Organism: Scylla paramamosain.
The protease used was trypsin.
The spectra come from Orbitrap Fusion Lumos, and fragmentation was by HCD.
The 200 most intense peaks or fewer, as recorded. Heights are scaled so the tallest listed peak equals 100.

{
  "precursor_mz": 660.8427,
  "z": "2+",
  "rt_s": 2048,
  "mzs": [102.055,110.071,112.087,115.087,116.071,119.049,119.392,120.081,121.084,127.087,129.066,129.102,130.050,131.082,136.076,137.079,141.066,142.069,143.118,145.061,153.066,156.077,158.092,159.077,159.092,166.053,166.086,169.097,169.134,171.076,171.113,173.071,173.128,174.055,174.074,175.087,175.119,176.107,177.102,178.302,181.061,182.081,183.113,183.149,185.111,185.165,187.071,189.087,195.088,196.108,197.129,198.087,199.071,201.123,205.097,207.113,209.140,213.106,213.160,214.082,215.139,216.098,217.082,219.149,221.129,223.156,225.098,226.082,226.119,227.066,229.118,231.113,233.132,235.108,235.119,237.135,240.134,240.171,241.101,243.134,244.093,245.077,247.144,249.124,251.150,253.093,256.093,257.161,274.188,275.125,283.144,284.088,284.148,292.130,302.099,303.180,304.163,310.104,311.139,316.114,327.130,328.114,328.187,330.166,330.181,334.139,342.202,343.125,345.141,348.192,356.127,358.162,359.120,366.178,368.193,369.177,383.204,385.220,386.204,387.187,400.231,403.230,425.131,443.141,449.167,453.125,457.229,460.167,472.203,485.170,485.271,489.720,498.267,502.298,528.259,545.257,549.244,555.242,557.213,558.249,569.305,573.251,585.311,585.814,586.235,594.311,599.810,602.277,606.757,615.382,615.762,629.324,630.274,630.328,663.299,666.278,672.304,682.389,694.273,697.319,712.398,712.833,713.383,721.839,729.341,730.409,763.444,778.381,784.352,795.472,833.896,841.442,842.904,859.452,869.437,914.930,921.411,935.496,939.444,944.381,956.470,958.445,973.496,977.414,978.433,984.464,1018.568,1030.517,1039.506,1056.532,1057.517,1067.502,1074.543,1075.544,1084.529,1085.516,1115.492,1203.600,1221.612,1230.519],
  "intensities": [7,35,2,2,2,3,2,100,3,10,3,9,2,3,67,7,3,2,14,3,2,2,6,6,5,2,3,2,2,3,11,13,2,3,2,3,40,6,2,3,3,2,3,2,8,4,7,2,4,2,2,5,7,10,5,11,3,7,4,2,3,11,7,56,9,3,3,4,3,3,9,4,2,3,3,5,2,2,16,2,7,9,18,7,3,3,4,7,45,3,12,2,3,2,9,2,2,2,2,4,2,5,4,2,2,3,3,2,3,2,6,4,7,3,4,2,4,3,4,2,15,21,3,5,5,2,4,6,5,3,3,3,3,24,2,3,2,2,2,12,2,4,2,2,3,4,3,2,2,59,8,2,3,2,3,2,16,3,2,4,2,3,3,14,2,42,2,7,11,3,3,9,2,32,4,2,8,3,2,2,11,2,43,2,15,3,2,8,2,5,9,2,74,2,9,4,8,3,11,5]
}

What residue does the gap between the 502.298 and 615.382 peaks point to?
Taking the difference yields 113.084, in agreement with leucine or isoleucine (L/I), residue mass 113.084.

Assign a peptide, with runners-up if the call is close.
VFTNEDLVEVR
Estimated probability: 0.99

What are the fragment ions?
175.119	y1
274.188	y2
403.230	y3
502.298	y4
615.382	y5
730.409	y6
859.452	y7
973.496	y8
1074.543	y9
1221.612	y10
247.144	b2
348.192	b3
158.092	y1-NH3
257.161	y2-NH3
385.220	y3-H2O
386.204	y3-NH3
485.271	y4-NH3
712.398	y6-H2O
713.383	y6-NH3
841.442	y7-H2O
956.470	y8-NH3
1056.532	y9-H2O
1057.517	y9-NH3
1203.600	y10-H2O
330.181	b3-H2O
219.149	a2
185.165	LV-CO internal
198.087	TN-H2O internal
201.123	DL-CO internal
213.160	LV internal
216.098	TN internal
217.082	ED-CO internal
221.129	FT-CO internal
226.082	NE-H2O internal
227.066	ED-H2O internal
229.118	DL internal
231.113	FT-H2O internal
244.093	NE internal
245.077	ED internal
249.124	FT internal
327.130	TNE-H2O internal
328.187	DLV internal
342.202	LVE internal
345.141	TNE internal
358.162	EDL internal
359.120	NED internal
457.229	EDLV internal
460.167	TNED internal
472.203	NEDL internal
102.055	immonium E
112.087	immonium R-NH3
120.081	immonium F
121.084	immonium F+i
1075.544	y9+i

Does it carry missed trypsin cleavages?
The peptide contains none.

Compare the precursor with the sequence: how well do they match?
m/z (calc) = 660.8433; error = -1.0 ppm.

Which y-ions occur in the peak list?
y1, y2, y3, y4, y5, y6, y7, y8, y9 and y10.

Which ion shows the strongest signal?
m/z 120.081: immonium F, the immonium ion of phenylalanine.